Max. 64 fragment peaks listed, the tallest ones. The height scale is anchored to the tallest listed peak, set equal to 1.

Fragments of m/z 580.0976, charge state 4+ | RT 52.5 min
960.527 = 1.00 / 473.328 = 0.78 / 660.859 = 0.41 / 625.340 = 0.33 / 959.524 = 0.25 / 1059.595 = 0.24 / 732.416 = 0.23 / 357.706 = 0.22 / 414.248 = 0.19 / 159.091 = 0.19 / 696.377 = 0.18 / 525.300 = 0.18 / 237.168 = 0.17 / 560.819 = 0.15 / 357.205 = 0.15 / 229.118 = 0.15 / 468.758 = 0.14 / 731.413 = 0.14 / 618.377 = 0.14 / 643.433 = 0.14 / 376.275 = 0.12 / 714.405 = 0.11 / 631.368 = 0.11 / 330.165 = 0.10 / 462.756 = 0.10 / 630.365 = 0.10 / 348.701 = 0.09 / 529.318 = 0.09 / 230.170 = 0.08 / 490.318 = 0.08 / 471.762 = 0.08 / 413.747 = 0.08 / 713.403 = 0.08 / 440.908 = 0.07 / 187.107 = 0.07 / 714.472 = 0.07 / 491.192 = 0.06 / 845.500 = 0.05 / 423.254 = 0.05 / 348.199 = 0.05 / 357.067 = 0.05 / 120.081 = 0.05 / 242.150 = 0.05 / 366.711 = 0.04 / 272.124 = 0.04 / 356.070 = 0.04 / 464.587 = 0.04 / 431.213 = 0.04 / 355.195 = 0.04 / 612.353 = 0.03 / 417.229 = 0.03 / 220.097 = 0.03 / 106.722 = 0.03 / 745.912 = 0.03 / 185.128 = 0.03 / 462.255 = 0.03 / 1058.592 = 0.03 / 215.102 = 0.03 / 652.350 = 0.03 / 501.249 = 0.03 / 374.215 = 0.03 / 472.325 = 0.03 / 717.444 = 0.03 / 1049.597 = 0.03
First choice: [+229.1629]-HVQDLNLAEAAVLAGLPK[+229.1629]
ID confidence: 0.99
Other contenders: none in contention
Formula: C99[13C]8H179N25[15N]2O29; Theoretical neutral mass: 2316.3571 Da; Intensity explained: 38%; Bonds covered: 12 of 17; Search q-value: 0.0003; Neutral mass: 2316.361 Da; Order not fixed by the main ion series: H1-D4, L5-N6, G15-L16
Fragment matches:
230.170 → cleaved tag
237.168 → y2^2+
242.150 → int. AAV
272.124 → int. AEA
355.195 → b4^2+
376.275 → y1
468.758 → b6^2+
473.328 → y2
525.300 → b7^2+
560.819 → b8^2+
625.340 → b9^2+
643.433 → y4
652.350 → b10-NH3^2+
660.859 → b10^2+
696.377 → b11^2+
714.472 → y5
745.912 → b12^2+
1049.597 → b7

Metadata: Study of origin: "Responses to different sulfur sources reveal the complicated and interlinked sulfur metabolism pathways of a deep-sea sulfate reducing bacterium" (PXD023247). The sample originates from Oceanidesulfovibrio marinus. Experimental condition: run type: fraction series; strain: CS1; material: cells. Protease for the digest: trypsin. Peptides were fragmented with HCD and the spectra were recorded on Q Exactive Plus.